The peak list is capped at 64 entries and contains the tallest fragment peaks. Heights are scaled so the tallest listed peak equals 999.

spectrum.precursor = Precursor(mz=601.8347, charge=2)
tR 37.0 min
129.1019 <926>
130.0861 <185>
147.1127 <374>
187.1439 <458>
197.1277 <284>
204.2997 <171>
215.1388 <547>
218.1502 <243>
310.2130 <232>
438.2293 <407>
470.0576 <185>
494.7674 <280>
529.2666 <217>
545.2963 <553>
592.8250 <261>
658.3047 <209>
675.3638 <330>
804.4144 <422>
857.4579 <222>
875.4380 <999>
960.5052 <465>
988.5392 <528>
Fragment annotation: 147.1127 -> y1; 218.1502 -> y2; 675.3638 -> y6; 804.4144 -> y7; 875.4380 -> y8; 438.2293 -> y8 2+; 988.5392 -> y9; 494.7674 -> y9 2+; 545.2963 -> y10 2+; 215.1388 -> b2; 129.1019 -> y1-H2O; 130.0861 -> y1-NH3; 529.2666 -> y5-H2O; 197.1277 -> b2-H2O; 310.2130 -> b3-H2O; 187.1439 -> a2; 592.8250 -> p-H2O 2+
Proposed sequence: LTIAEKEAEAK
Posterior probability: 99%
PTMs: none | Precursor error: -0.5 ppm | Bonds covered: 7 of 10 | Protein's organism: Mus musculus | Stretches of unproven order: K6-E9

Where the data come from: Source species: Mus musculus. Protease for the digest: trypsin. Spectra were recorded on Orbitrap Exploris 480 using HCD fragmentation.